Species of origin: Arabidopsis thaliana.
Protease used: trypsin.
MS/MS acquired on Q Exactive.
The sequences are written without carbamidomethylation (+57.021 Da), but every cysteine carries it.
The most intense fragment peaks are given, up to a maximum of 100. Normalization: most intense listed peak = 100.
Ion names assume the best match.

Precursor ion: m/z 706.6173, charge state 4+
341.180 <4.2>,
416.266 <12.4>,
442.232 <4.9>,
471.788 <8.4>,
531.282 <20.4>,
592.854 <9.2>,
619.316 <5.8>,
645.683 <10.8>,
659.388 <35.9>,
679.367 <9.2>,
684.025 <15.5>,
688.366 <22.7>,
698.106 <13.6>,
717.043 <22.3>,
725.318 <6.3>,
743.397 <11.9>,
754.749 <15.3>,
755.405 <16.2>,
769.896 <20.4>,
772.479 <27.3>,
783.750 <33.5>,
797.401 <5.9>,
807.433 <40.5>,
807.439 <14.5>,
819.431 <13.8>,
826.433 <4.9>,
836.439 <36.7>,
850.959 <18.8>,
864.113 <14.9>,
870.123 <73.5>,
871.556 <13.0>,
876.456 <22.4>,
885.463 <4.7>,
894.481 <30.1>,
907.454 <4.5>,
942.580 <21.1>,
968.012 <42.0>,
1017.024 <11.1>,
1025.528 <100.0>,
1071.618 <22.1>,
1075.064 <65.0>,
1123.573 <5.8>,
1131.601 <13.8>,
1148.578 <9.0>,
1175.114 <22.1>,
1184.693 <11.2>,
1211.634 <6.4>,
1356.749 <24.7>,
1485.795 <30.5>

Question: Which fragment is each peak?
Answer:
ion	m/z
y4	416.27
y5	531.28
y6	659.39
y7	772.48
y9	942.58
y9²⁺	471.79
y10	1071.62
y11	1184.69
y11²⁺	592.85
y13	1356.75
y14	1485.80
y14²⁺	743.40
y15²⁺	807.44
y16²⁺	850.96
y17²⁺	894.48
y18²⁺	968.01
y18³⁺	645.68
y19²⁺	1025.53
y19³⁺	684.03
y20²⁺	1075.06
y20³⁺	717.04
y21²⁺	1131.60
y21³⁺	754.75
y22²⁺	1175.11
y22³⁺	783.75
y23³⁺	807.43
y24³⁺	836.44
y25³⁺	870.12
y17-H2O²⁺	885.46
y19-NH3²⁺	1017.02

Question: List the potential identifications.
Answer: SQTSASLVDFSSKEGDIEAVLKDIAGR [99%]

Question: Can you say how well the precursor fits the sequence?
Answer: The computed m/z is 706.6147; the error is therefore +3.6 ppm.

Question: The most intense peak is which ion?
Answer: m/z 1025.528 is assigned as y19²⁺, that is, the last 19 residues (DFSSKEGDIEAVLKDIAGR), charge 2+.